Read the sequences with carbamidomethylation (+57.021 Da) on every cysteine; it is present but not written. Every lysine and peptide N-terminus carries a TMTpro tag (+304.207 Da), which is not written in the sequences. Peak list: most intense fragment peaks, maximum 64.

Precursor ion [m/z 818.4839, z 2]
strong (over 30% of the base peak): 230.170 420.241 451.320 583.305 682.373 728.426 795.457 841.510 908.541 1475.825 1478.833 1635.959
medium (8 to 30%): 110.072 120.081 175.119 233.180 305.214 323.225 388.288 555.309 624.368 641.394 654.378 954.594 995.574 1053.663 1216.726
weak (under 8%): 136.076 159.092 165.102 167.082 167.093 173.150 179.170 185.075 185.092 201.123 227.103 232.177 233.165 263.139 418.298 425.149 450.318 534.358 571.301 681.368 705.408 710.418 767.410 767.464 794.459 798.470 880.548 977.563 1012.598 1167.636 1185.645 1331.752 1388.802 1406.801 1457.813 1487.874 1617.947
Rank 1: DYVIISW(kyn)K
Reliability: 0.90
Mods: oxidation to kynurenine on W7
Elemental formula: C65[13C]14H124N12[15N]4O20
Bond coverage: 7 of 7
Organism: Python bivittatus
Order taken from the database: none
Fragment assignments: imm Y = 136.076, imm W = 159.092, int. IS = 201.123, int. YV = 263.139, cleaved tag = 305.214, b1 = 420.241, y1 = 451.320, a2 = 555.309, b2 = 583.305, y2-NH3 = 624.368, y2 = 641.394, a3 = 654.378, b3 = 682.373, y3-H2O = 710.418, y3 = 728.426, a4 = 767.464, b4 = 795.457, y4 = 841.510, a5 = 880.548, b5 = 908.541, y5 = 954.594, b6-H2O = 977.563, b6 = 995.574, y6 = 1053.663, b7-H2O = 1167.636, b7 = 1185.645, y7 = 1216.726, parent = 1635.959

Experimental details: Sampled organism(s): Python bivittatus. Sample conditions: material: heart ventricle tissue; mixed: pooled feeding timepoints (TMT multiplex). Enzymatic digestion was performed using trypsin. Spectrometer: Q Exactive HF-X. Fragments with a clear isotope pattern were recalculated as singly charged ions.